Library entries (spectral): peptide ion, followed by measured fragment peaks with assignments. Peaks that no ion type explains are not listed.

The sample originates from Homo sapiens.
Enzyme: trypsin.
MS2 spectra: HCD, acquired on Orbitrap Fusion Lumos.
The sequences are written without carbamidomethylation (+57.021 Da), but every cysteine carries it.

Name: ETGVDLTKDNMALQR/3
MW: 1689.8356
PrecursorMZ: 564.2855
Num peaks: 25
158.093 75 y(1)-NH3
175.119 999 y(1)
203.103 98 a(2)
213.087 126 b(2)-H2O
272.125 152 internal GVD
286.151 60 y(2)-NH3
303.177 115 y(2)
369.180 66 b(4)-H2O
416.262 231 y(3)
484.205 75 b(5)-H2O
487.299 340 y(4)
488.256 197 y(8)^2+
538.781 223 y(9)^2+
595.324 90 y(10)^2+
618.339 128 y(5)
644.323 111 y(11)-NH3^2+
652.835 326 y(11)^2+
730.879 149 y(13)^2+
732.382 269 y(6)
826.436 135 b(8)-H2O
830.386 93 y(7)-NH3
847.408 608 y(7)
975.501 269 y(8)
1055.499 72 b(10)-H2O
1076.549 207 y(9)
Match confidence: almost certain

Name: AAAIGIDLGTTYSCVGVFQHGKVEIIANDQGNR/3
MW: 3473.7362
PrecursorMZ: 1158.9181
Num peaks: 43
110.071 158 imm. H
115.086 249 a(2)
120.081 227 imm. F
136.075 181 imm. Y
143.081 389 b(2)
175.118 770 y(1)
214.119 780 b(3)
286.140 254 internal GID
313.188 294 internal AAIG
356.230 177 a(5)
384.225 431 b(5)
399.224 244 internal IGID
474.243 999 y(4)
589.279 246 y(5)
612.336 237 b(7)
703.318 168 y(6)
774.352 633 y(7)
887.436 471 y(8)
913.466 161 y(16)^2+
991.511 279 y(18)^2+
1000.513 461 y(9)
1112.555 217 y(10)-NH3
1113.562 246 y(10)-NH3 iso1
1129.562 502 y(10)
1164.574 242 y(21)^2+
1228.627 488 y(11)
1246.116 187 y(22)^2+
1246.614 448 y(22)^2+ iso1
1296.639 209 y(23)^2+
1366.667 188 y(25)-H2O^2+
1375.672 631 y(25)^2+
1413.746 894 y(13)
1423.713 174 y(26)-NH3^2+
1432.219 249 y(26)^2+
1432.713 513 y(26)^2+ iso1
1489.737 401 y(27)^2+
1533.769 178 y(14)-NH3
1550.808 547 y(14)
1556.751 225 b(30)-NH3^2+
1574.766 519 y(29)^2+
1678.893 194 y(15)
1825.940 290 y(16)
1982.036 220 y(18)
Match confidence: almost certain